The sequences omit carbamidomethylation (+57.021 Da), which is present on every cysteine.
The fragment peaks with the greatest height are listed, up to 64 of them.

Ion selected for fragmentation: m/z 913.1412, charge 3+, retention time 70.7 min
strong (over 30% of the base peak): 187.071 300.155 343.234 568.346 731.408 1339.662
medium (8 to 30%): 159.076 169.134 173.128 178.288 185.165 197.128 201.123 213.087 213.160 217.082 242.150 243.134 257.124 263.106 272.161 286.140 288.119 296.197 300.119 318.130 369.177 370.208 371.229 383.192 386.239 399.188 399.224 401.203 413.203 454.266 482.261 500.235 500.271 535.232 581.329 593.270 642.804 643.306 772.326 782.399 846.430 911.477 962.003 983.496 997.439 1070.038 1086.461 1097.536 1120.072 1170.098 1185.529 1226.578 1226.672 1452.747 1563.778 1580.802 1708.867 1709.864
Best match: GELVTVSETLQQILENHDYPQPVK
Confidence: 0.99
Molecular formula: C121H193N31O41 | Calculated monoisotopic mass: 2736.3970 Da | Precursor error: +1.7 ppm | Matched intensity: 77% | Measured neutral mass: 2736.402 Da
Identified fragments: 300.155 b3; 343.234 y3; 187.071 b2; 1339.662 y11; 568.346 y5; 731.408 y6; 1226.578 y10; 185.165 internal LV-CO; 482.261 b5-H2O; 1097.536 y9; 846.430 y7; 1452.747 y12; 318.130 internal SET; 173.128 internal VT-CO; 1070.038 y18++; 983.496 y8; 201.123 internal VT; 159.076 a2; 399.224 b4; 1580.802 y13; 169.134 internal PV-CO; 300.119 internal SET-H2O; 500.271 b5; 1709.864 y14 M+1; 197.128 internal PV; 1170.098 y20++; 581.329 b6-H2O; 257.124 internal QQ; 454.266 y4-NH3; 370.208 internal LQQ; 1708.867 y14; 272.161 a3; 217.082 internal SE; 371.229 a4; 782.399 y13-NH3++; 962.003 y16++; 1563.778 y13-NH3; 213.160 internal LV; 242.150 internal LQ; 911.477 y15++; 243.134 internal EL

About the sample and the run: The biological source of the sample is Escherichia coli. Sample details: run type: fraction series; strain: K12; material: affinity pull-down eluate from cell lysate; genotype: SPA-tagged yacL; treatment: anti-FLAG pull-down, bait YacL; extract: sulfo-SDA crosslinked tryptic peptides, peptide size exclusion fraction; fraction: SEC fraction 08. The sample was digested using trypsin. Acquisition was done on Orbitrap Fusion Lumos.